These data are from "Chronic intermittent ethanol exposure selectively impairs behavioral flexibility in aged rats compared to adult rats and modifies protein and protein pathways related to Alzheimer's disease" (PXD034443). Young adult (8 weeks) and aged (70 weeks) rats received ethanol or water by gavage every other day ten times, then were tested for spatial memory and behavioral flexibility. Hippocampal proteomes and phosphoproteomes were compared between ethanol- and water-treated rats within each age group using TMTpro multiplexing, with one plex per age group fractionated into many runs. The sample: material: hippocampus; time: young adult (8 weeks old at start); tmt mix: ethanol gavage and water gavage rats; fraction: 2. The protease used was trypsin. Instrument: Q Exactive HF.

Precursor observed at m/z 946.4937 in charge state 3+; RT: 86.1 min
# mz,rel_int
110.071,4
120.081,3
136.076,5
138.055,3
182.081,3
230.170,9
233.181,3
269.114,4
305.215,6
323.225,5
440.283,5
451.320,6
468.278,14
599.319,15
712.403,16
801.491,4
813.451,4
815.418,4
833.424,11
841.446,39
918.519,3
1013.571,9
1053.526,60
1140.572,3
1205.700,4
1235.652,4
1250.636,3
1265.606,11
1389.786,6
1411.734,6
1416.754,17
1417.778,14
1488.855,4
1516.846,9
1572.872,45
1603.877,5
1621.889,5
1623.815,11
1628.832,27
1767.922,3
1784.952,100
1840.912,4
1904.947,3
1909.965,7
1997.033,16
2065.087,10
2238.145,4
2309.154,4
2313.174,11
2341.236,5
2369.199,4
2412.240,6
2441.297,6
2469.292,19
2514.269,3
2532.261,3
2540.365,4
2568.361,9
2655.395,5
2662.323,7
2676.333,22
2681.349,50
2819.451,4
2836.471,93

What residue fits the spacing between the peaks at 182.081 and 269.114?
Measured gap 87.033 versus residue mass 87.032: a match to serine (S).

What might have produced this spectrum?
{"(+304.21)-YMLEPDPDK(+304.21)RPDIYQVSY": "99%"}

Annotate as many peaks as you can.
y12 (1784.952), b6 (1053.526), y10 (1572.872), b4 (841.446), y14 (1997.033), b3 (712.403), b2 (599.319), b1 (468.278), b8 (1265.606), int. PDPDK(+304.21)R (1013.571), cleaved tag (305.215), immonium Y (136.076), a1 (440.283), a4 (813.451), y2 (269.114), int. PDK(+304.21)R (801.491), b15++ (1235.652), y1 (182.081), y12-NH3 (1767.922), y9 (1140.572)

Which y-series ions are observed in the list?
y1, y2, y9, y10, y12 and y14.

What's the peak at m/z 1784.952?
The signal at m/z 1784.952 corresponds to y12, namely the last 12 residues (PDKRPDIYQVSY), charge 1+.

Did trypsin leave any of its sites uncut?
1 in total, after K9.

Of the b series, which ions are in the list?
b1, b2, b3, b4, b6, b8 and b15.